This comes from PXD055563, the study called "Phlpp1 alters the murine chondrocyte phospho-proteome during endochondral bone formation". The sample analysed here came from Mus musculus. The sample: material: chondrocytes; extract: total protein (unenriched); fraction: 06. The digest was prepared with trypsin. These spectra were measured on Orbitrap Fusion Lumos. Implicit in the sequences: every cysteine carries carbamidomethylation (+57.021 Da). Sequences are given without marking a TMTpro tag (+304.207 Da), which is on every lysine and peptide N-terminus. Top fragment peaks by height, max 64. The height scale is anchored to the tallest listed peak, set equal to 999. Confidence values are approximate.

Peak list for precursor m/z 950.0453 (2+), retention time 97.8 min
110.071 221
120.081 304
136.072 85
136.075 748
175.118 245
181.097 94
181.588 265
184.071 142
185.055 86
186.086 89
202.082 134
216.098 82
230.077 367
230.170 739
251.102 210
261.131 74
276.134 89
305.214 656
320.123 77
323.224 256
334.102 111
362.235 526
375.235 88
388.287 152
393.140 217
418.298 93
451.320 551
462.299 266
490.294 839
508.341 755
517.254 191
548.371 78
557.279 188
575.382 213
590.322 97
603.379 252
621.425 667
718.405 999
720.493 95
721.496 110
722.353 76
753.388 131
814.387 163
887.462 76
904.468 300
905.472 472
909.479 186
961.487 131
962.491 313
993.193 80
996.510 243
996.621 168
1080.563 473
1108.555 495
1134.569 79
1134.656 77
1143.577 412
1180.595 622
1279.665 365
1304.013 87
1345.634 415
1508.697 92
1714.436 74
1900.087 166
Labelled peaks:
immonium F	120.081
GFA internal	276.134
tag ion	305.214
DGF internal	320.123
b1	362.235
y1	451.320
a2	462.299
b2	490.294
y2	508.341
a3	575.382
b3	603.379
y3	621.425
b4	718.405
y4	720.493
b6	904.468
b7	961.487
a8	1080.563
b8	1108.555
Assignment: GQIDADGFAVLGK
Reliability: confident, 99%
Other candidates: none
Modifications: only the fixed ones | Elemental formula: C73[13C]14H141N17[15N]4O25 | Precursor error: +0.1 ppm | Matched intensity: 45% | Bonds covered: 11 of 12 | Neutral mass: 1898.076 Da